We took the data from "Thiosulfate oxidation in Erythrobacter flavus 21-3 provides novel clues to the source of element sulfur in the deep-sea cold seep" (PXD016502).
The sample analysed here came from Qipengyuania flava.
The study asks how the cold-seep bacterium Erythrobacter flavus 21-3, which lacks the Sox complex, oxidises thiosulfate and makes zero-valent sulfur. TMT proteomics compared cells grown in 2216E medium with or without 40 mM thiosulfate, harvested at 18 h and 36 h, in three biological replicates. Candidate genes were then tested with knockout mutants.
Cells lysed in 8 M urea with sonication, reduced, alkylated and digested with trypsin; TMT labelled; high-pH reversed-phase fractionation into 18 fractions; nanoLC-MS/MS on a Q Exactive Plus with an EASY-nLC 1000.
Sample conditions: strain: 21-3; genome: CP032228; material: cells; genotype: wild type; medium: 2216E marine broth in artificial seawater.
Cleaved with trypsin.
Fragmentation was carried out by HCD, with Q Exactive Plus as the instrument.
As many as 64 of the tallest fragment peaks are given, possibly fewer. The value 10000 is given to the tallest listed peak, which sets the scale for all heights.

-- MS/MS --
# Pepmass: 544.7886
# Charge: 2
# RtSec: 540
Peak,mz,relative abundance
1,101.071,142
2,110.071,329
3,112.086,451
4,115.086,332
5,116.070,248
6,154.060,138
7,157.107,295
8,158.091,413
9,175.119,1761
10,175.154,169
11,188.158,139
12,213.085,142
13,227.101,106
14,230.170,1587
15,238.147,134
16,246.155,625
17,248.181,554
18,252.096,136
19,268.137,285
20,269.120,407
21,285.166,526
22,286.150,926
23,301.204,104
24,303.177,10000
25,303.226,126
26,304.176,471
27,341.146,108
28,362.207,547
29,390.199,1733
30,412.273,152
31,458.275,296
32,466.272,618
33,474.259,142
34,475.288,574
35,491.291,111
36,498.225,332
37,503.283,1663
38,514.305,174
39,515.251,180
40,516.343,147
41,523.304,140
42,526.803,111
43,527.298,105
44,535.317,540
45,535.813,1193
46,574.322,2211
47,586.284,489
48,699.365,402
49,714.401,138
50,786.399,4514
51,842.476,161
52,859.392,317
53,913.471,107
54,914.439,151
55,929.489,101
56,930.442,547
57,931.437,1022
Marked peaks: imm. Q 101.071; imm. R-NH3 112.086; y1-H2O 157.107; y1-NH3 158.091; y1 175.119; internal PD 213.085; intact tag 230.170; y2-H2O 285.166; y2-NH3 286.150; y2 303.177; internal PDQ 341.146; a1 362.207; b1 390.199; a2 475.288; y4-NH3 498.225; b2 503.283; y4 515.251; b3 574.322; y5 586.284; y6 699.365; b5 786.399
ID: (tmt)-C(cam)IAPDQR
Conf.: high
Competing matches: none found
Modifications: a TMT 6/10/11-plex tag on the N-terminus and carbamidomethylation on C1 | Theoretical neutral mass: 1087.5647 Da | Error: -1.9 ppm | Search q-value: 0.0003 | Residues the ladder does not order: P4-D5